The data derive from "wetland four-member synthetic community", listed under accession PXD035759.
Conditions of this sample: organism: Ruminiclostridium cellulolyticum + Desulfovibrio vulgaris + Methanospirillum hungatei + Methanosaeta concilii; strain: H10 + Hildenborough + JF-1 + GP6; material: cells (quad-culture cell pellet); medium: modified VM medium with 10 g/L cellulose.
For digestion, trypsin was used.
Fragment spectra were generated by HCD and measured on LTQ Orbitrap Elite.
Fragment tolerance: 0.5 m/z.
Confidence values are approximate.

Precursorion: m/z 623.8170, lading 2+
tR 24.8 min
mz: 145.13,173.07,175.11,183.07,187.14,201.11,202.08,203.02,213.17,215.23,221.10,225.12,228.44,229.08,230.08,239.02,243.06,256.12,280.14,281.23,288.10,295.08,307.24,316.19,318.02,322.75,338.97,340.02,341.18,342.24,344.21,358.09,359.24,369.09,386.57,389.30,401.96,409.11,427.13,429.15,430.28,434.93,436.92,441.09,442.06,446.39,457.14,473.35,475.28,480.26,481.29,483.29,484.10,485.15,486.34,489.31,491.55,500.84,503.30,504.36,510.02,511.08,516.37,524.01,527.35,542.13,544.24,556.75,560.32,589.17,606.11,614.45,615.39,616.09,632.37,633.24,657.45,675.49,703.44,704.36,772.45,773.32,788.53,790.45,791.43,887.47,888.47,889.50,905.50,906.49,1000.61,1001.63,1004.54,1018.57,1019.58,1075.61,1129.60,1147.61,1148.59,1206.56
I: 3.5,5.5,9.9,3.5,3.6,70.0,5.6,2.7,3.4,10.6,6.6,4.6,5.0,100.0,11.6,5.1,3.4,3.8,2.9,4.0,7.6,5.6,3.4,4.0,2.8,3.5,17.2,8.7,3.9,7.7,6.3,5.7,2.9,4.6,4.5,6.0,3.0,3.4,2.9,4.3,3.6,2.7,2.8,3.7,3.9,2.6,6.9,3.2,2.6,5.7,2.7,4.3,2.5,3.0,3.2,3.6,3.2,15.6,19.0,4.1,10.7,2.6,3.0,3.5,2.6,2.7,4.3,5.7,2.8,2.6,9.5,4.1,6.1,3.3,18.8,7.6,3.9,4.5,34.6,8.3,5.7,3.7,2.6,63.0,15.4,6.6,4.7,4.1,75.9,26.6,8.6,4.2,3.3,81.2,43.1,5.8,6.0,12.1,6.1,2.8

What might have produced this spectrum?
VELDSAENTLR (0.99)

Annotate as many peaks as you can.
y1 at 175.11, a2 at 201.11, b2 at 229.08, b3 at 342.24, y3 at 389.30, y4-17 at 486.34, y9-18^2 at 500.84, y4 at 503.30, y4+i at 504.36, y9^2 at 510.02, b5 at 544.24, y5-18 at 614.45, y5 at 632.37, y5+i at 633.24, y6 at 703.44, y6+i at 704.36, y7-18 at 772.45, y7 at 790.45, y7+i at 791.43, y8-18 at 887.47, y8 at 905.50, y8+i at 906.49, y9-18 at 1000.61, y9-18+i at 1001.63, y9 at 1018.57, y9+i at 1019.58, y10-18 at 1129.60, y10 at 1147.61, y10+i at 1148.59

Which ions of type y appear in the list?
y1, y3, y4, y5, y6, y7, y8, y9 and y10.

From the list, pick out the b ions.
b2, b3 and b5.

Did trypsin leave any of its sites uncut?
No, none.